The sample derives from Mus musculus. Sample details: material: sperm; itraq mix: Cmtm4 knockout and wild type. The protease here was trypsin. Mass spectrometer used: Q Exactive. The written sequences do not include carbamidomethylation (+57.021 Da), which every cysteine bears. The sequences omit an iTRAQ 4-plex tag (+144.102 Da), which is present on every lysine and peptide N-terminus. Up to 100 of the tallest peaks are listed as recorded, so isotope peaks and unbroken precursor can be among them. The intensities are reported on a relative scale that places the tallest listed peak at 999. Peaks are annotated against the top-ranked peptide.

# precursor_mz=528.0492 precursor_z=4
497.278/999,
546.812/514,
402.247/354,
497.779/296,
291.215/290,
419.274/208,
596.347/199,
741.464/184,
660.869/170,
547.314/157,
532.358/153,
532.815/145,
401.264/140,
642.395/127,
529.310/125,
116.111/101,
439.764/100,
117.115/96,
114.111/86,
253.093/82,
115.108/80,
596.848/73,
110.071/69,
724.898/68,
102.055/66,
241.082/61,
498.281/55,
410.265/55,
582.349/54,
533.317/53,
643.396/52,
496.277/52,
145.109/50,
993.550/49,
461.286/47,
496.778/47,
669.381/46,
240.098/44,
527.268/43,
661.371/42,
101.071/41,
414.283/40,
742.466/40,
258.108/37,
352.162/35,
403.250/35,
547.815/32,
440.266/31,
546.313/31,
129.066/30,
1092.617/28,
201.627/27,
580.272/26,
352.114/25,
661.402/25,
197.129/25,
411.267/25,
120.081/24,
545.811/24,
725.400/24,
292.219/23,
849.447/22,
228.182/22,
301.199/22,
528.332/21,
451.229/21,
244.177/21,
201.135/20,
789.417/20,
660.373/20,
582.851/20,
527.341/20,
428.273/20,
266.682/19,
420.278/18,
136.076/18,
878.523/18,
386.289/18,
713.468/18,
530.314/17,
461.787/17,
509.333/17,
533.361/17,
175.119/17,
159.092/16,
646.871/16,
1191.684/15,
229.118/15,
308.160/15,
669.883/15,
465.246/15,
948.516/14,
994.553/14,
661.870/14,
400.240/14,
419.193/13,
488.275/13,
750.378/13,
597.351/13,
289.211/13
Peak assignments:
- y1, 291.215
- y2, 419.274
- y3, 532.358
- y3++, 266.682
- y4, 661.402
- b1, 244.177
- b2, 301.199
- b3, 414.283
- b5, 642.395
- b6, 741.464
- b7, 878.523
- b7++, 439.764
- b8, 993.550
- b8++, 497.278
- b9, 1092.617
- b9++, 546.812
- b10, 1191.684
- b10++, 596.347
- b11++, 660.869
- b12++, 724.898
- b13++, 789.417
- y2-H2O, 401.264
- y2-NH3, 402.247
- y2-NH3++, 201.627
- b8-H2O++, 488.275
- a3, 386.289
- a6, 713.468
- int ID, 229.118
- int EQ-H2O, 240.098
- int HD, 253.093
- int EQ, 258.108
- int VHD, 352.162
- int VHDV, 451.229
- int DLVH, 465.246
- immonium Q, 101.071
- immonium E, 102.055
- immonium H, 110.071
- tag ion, 145.109
- reporter, 114.111
- reporter, 115.108
- reporter, 116.111
- reporter, 117.115
- y1 iso1, 292.219
- y2-NH3 iso1, 403.250
- y2 iso1, 420.278
- b7++ iso1, 440.266
- b8++ iso1, 497.779
- b8++ iso2, 498.281
- y3 iso1, 533.361
- b9++ iso1, 547.314
- b9++ iso2, 547.815
- b10++ iso1, 596.848
- b10++ iso2, 597.351
- b5 iso1, 643.396
- b11++ iso1, 661.371
- b11++ iso2, 661.870
- b12++ iso1, 725.400
- b6 iso1, 742.466
- b8 iso1, 994.553
Top candidate: VGIDLVHDVVEQELQK
Reliability: high
Could also be: none
Monoisotopic mass: 2108.1721 Da
Precursor error: -2.1 ppm
Bond coverage: 14 of 15
Organism: Mus musculus
Neutral mass: 2108.168 Da